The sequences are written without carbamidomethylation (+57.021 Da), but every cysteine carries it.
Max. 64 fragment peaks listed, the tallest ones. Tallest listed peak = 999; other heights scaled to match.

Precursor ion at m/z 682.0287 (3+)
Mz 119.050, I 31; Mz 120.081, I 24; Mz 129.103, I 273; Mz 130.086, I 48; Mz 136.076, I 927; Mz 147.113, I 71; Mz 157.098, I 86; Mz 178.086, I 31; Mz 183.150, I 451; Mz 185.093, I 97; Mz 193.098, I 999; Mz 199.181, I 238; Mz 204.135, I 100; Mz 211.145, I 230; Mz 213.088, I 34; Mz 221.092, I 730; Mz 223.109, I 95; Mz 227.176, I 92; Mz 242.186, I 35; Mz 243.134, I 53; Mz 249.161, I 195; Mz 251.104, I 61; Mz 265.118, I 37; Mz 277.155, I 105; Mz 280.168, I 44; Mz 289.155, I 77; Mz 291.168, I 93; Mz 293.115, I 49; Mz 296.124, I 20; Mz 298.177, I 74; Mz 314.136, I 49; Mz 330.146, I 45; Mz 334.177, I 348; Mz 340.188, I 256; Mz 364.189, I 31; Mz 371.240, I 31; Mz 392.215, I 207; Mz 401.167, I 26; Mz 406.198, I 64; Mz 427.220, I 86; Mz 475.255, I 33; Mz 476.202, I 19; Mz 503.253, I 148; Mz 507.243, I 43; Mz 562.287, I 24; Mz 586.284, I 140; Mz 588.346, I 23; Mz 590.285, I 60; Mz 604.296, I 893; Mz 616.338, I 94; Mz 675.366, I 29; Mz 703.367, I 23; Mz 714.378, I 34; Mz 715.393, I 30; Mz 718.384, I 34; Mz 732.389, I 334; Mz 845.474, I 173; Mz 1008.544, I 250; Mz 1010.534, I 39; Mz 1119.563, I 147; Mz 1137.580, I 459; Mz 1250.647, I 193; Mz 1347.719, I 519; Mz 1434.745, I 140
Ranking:
* GYLIYSPIEYLKPDTSGK, 99%
Mods: none
Error: +3.8 ppm
Backbone bonds with an ion: 14 of 17
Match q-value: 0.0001
From protein: Ig-like domain-containing protein (HMPREF9195_01375, A0AA87TGB8)
Location: 622-639
Order not shown by the fragments: G1-Y2, I4-Y5, P7-I8
Annotated peaks:
a2	193.098
imm Y	136.076
y6	604.296
b2	221.092
y12	1347.719
y10	1137.580
PI-CO internal	183.150
b3	334.177
y7	732.389
y1-H2O	129.103
PIE internal	340.188
y9	1008.544
LI-CO internal	199.181
PI internal	211.145
y4	392.215
YL-CO internal	249.161
y8	845.474
PIEY internal	503.253
y10-H2O	1119.563
y13	1434.745
y6-H2O	586.284
YL internal	277.155
y2	204.135
SP internal	185.093
YS-CO internal	223.109
PIEYL internal	616.338
y3	291.168
LI internal	227.176
SPIE internal	427.220
SP-CO internal	157.098
SPI internal	298.177
y1	147.113
IEY internal	406.198
YS internal	251.104
IE internal	243.134
PDT internal	314.136
EY internal	293.115
y1-NH3	130.086
SPI-H2O internal	280.168
y5	507.243
EY-CO internal	265.118
LK internal	242.186
y7-H2O	714.378
PD internal	213.088
IYS internal	364.189
PDTS internal	401.167
PDT-H2O internal	296.124

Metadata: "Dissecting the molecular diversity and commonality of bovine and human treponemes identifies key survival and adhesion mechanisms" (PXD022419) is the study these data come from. Sample conditions: organism: Treponema sp. T19; material: cell pellet. Enzyme used for proteolysis: trypsin. The spectra were recorded on Q Exactive.